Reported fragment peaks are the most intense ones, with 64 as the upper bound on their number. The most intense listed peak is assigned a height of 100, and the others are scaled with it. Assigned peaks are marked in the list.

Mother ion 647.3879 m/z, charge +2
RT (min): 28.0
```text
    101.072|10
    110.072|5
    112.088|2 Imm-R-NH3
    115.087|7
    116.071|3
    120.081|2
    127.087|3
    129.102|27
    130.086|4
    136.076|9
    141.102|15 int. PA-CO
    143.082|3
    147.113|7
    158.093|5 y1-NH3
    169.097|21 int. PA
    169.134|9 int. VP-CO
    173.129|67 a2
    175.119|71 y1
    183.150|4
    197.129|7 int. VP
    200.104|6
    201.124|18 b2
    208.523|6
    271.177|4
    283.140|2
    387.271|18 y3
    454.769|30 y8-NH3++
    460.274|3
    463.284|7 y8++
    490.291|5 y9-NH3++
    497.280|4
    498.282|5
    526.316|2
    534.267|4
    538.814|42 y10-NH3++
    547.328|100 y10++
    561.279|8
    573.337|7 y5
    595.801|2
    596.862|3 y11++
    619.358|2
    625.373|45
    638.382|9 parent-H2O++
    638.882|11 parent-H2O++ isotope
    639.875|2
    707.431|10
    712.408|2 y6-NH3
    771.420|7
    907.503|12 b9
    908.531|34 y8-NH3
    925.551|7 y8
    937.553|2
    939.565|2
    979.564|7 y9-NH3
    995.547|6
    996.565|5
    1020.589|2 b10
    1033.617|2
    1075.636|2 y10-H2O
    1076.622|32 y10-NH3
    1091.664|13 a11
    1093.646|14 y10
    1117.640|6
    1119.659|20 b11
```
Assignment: TVPAPVRGELVR
ID confidence: 99%
PTMs: none
Calculated monoisotopic mass: 1292.7565 Da
Precursor mass error: +3.7 ppm
Explained intensity: 73%
Cleavages seen: 7 of 11
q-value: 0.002
Order not fixed by the main ion series: P3-A4, P5-R7, G8-E9

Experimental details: The sample is from Burkholderia sp. H5.7(2011). Recorded for this sample: strain: SRS-46; genome: SAMN08567954; material: cells; treatment: untreated (no uranium); dose: 0 µM uranium; time: 1 day; medium: 4 M medium with 0.04% yeast extract. Proteolytic enzyme: trypsin. Instrument for these spectra: Q Exactive.